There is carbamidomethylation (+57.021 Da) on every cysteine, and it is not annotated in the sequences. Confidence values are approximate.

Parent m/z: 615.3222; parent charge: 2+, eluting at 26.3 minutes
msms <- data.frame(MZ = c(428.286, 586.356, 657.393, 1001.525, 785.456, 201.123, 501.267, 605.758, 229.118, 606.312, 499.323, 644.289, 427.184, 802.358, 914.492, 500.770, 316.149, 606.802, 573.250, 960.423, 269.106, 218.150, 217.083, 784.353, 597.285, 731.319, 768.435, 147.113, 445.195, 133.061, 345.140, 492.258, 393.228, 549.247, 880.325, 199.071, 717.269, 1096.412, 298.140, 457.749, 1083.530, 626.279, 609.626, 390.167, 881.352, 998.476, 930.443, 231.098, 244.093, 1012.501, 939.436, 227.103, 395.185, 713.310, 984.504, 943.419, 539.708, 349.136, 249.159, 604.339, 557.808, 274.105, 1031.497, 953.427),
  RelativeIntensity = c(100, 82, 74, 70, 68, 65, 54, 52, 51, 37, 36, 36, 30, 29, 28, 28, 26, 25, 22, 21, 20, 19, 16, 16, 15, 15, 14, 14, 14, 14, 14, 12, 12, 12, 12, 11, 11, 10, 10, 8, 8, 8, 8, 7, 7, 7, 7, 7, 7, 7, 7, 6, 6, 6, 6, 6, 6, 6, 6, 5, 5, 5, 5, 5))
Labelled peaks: 147.113 (y1) | 218.150 (y2) | 428.286 (y4) | 499.323 (y5) | 586.356 (y6) | 657.393 (y7) | 785.456 (y8) | 393.228 (y8++) | 914.492 (y9) | 457.749 (y9++) | 1001.525 (y10) | 501.267 (y10++) | 557.808 (y11++) | 229.118 (b2) | 316.149 (b3) | 445.195 (b4) | 573.250 (b5) | 644.289 (b6) | 731.319 (b7) | 802.358 (b8) | 1012.501 (b10) | 1083.530 (b11) | 984.504 (y10-NH3) | 492.258 (y10-H2O++) | 298.140 (b3-H2O) | 427.184 (b4-H2O) | 626.279 (b6-H2O) | 713.310 (b7-H2O) | 784.353 (b8-H2O) | 201.123 (a2) | 606.312 (precursor-H2O++) | 199.071 (SE-H2O internal) | 217.083 (SE internal) | 345.140 (SEQ internal)
Leading candidate: DLSEQASAPLAK
Conf.: secure
Elemental formula: C52H88N14O20; Calculated monoisotopic mass: 1228.6299 Da; Bonds covered: 10 of 11; Measured neutral mass: 1228.630 Da; Order not fixed by the main ion series: P9-L10

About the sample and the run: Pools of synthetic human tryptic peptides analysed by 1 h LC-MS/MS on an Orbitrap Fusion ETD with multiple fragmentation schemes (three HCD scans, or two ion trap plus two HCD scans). Sample conditions: run type: standard. Note that fragmentation was by HCD. The sample consists of synthetic peptides.